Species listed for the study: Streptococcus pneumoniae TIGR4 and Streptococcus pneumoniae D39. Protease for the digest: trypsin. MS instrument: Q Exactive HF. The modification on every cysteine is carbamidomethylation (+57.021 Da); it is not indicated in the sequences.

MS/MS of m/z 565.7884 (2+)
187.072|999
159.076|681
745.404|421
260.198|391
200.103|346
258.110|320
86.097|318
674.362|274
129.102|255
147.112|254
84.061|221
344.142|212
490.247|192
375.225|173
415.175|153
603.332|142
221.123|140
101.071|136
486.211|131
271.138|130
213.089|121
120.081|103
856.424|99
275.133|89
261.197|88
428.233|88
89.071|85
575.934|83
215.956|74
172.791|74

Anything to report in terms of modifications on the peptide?
No, none to report.

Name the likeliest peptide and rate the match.
DAAQAALDDLK 0.99

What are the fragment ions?
147.112 is y1 | 260.198 is y2 | 375.225 is y3 | 490.247 is y4 | 603.332 is y5 | 674.362 is y6 | 745.404 is y7 | 187.072 is b2 | 258.110 is b3 | 129.102 is y1-H2O | 428.233 is y8-H2O²⁺ | 159.076 is a2 | 200.103 is internal-AQ | 271.138 is internal-AAQ | 344.142 is internal-LDD | 86.097 is imm(L/I) | 101.071 is imm(Q)

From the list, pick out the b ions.
b2 and b3.